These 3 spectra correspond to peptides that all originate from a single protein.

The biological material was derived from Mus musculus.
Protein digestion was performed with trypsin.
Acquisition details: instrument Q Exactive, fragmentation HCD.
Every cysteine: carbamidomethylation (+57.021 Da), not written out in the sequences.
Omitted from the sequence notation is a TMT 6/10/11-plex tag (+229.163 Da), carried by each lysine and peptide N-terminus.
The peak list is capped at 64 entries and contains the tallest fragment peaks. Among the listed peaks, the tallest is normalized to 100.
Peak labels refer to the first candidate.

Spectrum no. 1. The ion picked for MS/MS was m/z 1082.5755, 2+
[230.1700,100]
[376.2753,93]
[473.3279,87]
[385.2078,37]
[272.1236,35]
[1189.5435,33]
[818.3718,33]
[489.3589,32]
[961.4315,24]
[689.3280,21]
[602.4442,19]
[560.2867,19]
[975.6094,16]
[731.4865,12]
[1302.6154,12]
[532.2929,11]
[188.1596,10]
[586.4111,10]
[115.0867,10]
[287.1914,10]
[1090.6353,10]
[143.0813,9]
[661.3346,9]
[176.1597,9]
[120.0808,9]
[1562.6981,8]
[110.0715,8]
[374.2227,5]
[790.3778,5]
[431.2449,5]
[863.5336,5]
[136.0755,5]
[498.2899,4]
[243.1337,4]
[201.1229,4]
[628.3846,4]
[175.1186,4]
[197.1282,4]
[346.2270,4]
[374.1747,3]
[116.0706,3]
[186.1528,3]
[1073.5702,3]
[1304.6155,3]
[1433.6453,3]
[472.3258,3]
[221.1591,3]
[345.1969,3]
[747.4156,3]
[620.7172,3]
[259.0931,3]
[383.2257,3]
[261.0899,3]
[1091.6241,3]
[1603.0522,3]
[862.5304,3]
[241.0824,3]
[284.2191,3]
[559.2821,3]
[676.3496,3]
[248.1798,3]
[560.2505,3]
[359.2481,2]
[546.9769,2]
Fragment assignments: 376.28 -> y1 +K | 489.36 -> y2 +L | 602.44 -> y3 +L | 731.49 -> y4 +E | 862.53 -> y5 +M | 975.61 -> y6 +I | 1090.64 -> y7 +D | 287.19 -> b1 +G | 374.22 -> b2 +S | 431.24 -> b3 +G | 560.29 -> b4 +E | 689.33 -> b5 +E | 818.37 -> b6 +E | 961.43 -> b7 +E[+14.0157] | 1189.54 -> b9 +ID | 1302.62 -> b10 +I | 1562.70 -> b12 +ME | 359.25 -> y1-NH3 | 346.23 -> a2 | 532.29 -> a4 | 661.33 -> a5 | 790.38 -> a6 | 1073.57 -> precursor-H2O(2+) | 241.08 -> int EE-H2O | 243.13 -> int EL | 259.09 -> int EE | 261.09 -> int ME | 374.17 -> int IME | 230.17 -> tag ion
Likeliest peptide: GSGEEEE[+14.0157]IDIMELLK
Assignment confidence: strong
Alternatives: n/a

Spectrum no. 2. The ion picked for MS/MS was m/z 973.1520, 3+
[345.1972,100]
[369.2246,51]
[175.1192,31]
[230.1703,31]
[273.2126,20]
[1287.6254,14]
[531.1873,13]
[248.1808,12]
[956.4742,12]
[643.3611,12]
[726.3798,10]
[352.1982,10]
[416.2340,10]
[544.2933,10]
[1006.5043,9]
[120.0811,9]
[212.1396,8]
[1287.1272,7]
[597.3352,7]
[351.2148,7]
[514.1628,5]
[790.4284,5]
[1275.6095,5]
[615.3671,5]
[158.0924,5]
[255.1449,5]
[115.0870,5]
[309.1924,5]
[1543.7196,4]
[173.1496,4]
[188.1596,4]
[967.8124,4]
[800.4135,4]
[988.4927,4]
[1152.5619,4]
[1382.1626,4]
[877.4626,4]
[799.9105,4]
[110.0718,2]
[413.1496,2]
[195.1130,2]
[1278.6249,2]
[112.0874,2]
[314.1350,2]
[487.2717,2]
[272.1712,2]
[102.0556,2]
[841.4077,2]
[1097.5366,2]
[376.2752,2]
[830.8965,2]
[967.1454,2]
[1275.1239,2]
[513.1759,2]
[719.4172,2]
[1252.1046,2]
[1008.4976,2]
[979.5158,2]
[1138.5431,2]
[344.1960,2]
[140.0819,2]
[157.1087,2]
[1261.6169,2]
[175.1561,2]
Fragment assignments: 175.12 -> y1 +R | 272.17 -> y2 +P | 369.22 -> y3 +P | 597.34 -> y5 +VE | 726.38 -> y6 +E | 841.41 -> y7 +D | 799.91 -> y15(2+) | 956.47 -> y18(2+) +PSE | 1287.13 -> y25(2+) | 345.20 -> b1 +N[+0.9840] | 416.23 -> b2 +A | 487.27 -> b3 +A | 544.29 -> b4 +G | 643.36 -> b5 +V | 790.43 -> b6 +F | 877.46 -> b7 +S | 1006.50 -> b8 +E | 1275.12 -> b23(2+) | 157.11 -> y1-H2O | 158.09 -> y1-NH3 | 255.14 -> y2-NH3 | 351.21 -> y3-H2O | 352.20 -> y3-NH3 | 1152.56 -> y10-NH3 | 1278.62 -> y25-NH3(2+) | 988.49 -> b8-H2O | 615.37 -> a5 | 967.15 -> precursor-H2O(3+) | 195.11 -> int PP | 314.14 -> int SEP | 102.06 -> Imm-E | 112.09 -> Imm-R-NH3 | 120.08 -> Imm-F | 230.17 -> tag ion | 800.41 -> y15(2+)+i | 1287.63 -> y25(2+)+i
Likeliest peptide: N[+0.9840]AAGVFSEPSESTGAITARDEVEPPR
Assignment confidence: very strong
Alternatives: n/a

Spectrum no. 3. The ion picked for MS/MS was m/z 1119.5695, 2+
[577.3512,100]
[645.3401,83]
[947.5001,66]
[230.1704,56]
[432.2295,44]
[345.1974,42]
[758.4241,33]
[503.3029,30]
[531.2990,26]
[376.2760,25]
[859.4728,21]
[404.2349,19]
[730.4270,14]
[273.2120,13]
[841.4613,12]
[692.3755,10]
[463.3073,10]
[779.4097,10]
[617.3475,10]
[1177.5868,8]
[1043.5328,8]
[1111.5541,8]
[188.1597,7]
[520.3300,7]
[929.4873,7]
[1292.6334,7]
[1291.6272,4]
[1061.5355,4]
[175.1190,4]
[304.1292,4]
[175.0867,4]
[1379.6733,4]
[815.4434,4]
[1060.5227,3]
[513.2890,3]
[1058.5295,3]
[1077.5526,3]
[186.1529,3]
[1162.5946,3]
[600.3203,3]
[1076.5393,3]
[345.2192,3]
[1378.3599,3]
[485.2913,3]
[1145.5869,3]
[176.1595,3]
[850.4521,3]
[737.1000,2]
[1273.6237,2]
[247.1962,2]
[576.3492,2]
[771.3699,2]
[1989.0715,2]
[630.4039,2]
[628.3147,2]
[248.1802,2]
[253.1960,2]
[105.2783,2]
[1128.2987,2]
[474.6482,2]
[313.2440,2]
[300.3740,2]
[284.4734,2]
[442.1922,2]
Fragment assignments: 376.28 -> y1 +K | 463.31 -> y2 +S | 520.33 -> y3 +G | 577.35 -> y4 +G | 692.38 -> y5 +D | 779.41 -> y6 +S | 850.45 -> y7 +A | 947.50 -> y8 +P | 1076.54 -> y9 +E | 1177.59 -> y10 +T | 1379.67 -> y11 +W[+15.9949] | 345.20 -> b1 +D | 432.23 -> b2 +S | 531.30 -> b3 +V | 645.34 -> b4 +N | 758.42 -> b5 +L | 859.47 -> b6 +T | 1162.59 -> b8 +W[+15.9949]T | 1291.63 -> b9 +E | 929.49 -> y8-H2O | 1058.53 -> y9-H2O | 513.29 -> b3-H2O | 628.31 -> b4-NH3 | 841.46 -> b6-H2O | 1043.53 -> b7-H2O | 1273.62 -> b9-H2O | 404.23 -> a2 | 503.30 -> a3 | 617.35 -> a4 | 730.43 -> a5 | 304.13 -> int TW[+15.9949] | 230.17 -> tag ion | 1292.63 -> b9+i
Likeliest peptide: DSVNLTW[+15.9949]TEPASDGGSK
Assignment confidence: strong
Alternatives: n/a

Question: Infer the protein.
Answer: Titin (Ttn, A2ASS6).